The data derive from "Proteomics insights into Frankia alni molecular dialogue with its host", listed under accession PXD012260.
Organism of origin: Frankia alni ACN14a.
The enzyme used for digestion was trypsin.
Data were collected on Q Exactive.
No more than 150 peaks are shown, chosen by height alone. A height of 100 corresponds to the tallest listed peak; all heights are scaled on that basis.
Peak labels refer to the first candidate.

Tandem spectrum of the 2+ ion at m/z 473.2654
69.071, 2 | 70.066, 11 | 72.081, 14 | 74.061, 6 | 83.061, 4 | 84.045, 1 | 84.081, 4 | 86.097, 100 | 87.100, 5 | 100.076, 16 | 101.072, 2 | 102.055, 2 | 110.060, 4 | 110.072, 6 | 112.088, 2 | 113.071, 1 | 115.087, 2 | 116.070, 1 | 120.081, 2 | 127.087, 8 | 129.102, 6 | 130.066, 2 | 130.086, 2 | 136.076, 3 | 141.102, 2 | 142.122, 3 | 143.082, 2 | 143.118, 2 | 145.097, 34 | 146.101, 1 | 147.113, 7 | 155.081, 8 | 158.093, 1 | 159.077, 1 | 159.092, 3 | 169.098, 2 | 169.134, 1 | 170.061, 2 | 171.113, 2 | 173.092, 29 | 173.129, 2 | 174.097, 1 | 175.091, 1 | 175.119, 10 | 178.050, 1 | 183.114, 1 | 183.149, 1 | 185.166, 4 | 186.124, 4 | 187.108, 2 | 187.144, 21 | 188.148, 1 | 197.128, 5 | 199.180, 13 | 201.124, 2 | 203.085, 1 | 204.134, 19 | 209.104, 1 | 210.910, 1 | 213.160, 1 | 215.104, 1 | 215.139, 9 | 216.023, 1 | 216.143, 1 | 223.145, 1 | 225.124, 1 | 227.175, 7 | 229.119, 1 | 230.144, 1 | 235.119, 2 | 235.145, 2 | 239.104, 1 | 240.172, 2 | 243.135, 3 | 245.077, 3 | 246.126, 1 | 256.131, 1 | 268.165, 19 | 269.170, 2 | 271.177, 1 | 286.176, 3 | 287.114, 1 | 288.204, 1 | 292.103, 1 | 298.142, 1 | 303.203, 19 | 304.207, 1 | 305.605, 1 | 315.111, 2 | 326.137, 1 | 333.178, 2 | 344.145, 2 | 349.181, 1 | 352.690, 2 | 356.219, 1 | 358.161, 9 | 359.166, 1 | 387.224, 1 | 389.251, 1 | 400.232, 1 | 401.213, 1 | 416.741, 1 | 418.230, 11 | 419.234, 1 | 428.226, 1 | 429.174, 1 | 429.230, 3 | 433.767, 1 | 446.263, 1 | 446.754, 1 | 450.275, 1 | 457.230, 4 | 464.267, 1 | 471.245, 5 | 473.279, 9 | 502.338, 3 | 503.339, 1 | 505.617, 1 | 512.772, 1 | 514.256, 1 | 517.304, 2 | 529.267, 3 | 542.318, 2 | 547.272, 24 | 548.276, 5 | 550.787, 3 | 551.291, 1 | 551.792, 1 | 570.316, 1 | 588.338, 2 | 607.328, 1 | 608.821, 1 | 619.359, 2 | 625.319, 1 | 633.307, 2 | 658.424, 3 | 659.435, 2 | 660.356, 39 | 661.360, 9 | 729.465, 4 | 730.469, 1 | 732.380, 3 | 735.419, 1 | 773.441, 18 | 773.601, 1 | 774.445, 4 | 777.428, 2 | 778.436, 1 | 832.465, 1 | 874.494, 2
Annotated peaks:
| m/z | ion |
|---|---|
| 147.113 | y1+ +K |
| 204.134 | y2+ +G |
| 303.203 | y3+ +V |
| 418.230 | y4+ +D |
| 547.272 | y5+ +E |
| 660.356 | y6+ +L |
| 773.441 | y7+ +L |
| 387.224 | y7++ |
| 874.494 | y8+ +T |
| 173.092 | b2+ +AT |
| 286.176 | b3+ +L |
| 129.102 | y1-H2O+ |
| 130.086 | y1-NH3+ |
| 186.124 | y2-H2O+ |
| 187.108 | y2-NH3+ |
| 529.267 | y5-H2O+ |
| 429.230 | y8-NH3++ |
| 155.081 | b2-H2O+ |
| 268.165 | b3-H2O+ |
| 625.319 | b6-H2O+ |
| 145.097 | a2+ |
| 187.144 | int TL-CO |
| 197.128 | int TL-H2O |
| 199.180 | int LL-CO |
| 215.104 | int DV |
| 215.139 | int TL |
| 225.124 | int LE-H2O |
| 227.175 | int LL |
| 243.135 | int LE |
| 245.077 | int ED |
| 326.137 | int EDV-H2O |
| 344.145 | int EDV |
| 356.219 | int LLE |
| 358.161 | int LED |
| 457.230 | int LEDV |
| 471.245 | int LLED |
| 72.081 | immonium V |
| 74.061 | immonium T |
| 84.045 | immonium E-H2O |
| 84.081 | immonium K-NH3 |
| 86.097 | immonium L/I |
| 102.055 | immonium E |
| 87.100 | immonium L/I 13C |
| 146.101 | a2+ 13C |
| 174.097 | b2+ 13C |
| 188.148 | int TL-CO 13C |
| 216.143 | int TL 13C |
| 269.170 | b3-H2O+ 13C |
| 304.207 | y3+ 13C |
| 359.166 | int LED 13C |
| 419.234 | y4+ 13C |
| 548.276 | y5+ 13C |
| 661.360 | y6+ 13C |
| 774.445 | y7+ 13C |
Sequence: ATLLEDVGK
Match probability: 0.99
Formula: C41H72N10O15
Theoretical neutral mass: 944.5179 Da
Precursor error: -1.7 ppm
Intensity explained: 72%
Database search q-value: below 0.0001
From protein: Zn-containing alcohol dehydrogenase (FRAAL4829, Q0RGB8)
Location: 3-11
Species: Frankia alni